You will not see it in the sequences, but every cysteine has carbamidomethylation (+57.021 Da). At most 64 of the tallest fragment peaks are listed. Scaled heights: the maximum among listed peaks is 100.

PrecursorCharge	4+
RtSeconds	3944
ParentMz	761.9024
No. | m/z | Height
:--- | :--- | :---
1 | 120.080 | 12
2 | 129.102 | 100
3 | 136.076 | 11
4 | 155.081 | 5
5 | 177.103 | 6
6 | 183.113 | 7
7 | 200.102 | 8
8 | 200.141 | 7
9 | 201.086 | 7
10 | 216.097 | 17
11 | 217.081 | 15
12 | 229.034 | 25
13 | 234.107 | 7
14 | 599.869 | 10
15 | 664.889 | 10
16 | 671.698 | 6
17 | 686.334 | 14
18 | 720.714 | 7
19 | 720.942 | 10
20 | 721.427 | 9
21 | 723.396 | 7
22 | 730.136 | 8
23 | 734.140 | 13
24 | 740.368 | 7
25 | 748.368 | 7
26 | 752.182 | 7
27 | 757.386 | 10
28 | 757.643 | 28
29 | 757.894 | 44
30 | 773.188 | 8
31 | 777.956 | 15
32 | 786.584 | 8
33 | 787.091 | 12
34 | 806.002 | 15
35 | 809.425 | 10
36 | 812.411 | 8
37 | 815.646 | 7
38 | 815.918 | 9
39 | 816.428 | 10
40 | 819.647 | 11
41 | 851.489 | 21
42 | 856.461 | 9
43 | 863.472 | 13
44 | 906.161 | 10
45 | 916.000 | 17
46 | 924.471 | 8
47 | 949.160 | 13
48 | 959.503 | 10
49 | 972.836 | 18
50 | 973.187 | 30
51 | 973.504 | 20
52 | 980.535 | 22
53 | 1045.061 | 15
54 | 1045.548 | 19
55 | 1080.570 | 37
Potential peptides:
1. KAEEIDAKAEEEFNIEKGRLVQTQRL (prob. 0.99)
Mods: none; Calculated mass: 3043.5938 Da; Error: -4.4 ppm; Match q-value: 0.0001
Fragment assignments:
ion	m/z
imm F	120.080
b2-NH3	183.113
b2	200.141
y10^2	599.869
b6	686.334
y18^3	720.714
y12^2	720.942
b7	757.386
p-NH3^4	757.643
p-NH3^4 iso1	757.894
y13^2	777.956
y20^3	787.091
y14^2	851.489
y23^3	906.161
y15^2	916.000
y24^3	949.160
y25^3	972.836
y16^2	980.535
y17^2	1045.061
y18^2	1080.570

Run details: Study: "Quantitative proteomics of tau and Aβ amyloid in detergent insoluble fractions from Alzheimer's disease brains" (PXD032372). Organism of origin: Homo sapiens. Experimental condition: material: frontal cortex; clinical group: Alzheimer's disease. The peptides result from digestion with Lys-N. Fragmentation: HCD; instrument: Orbitrap Eclipse.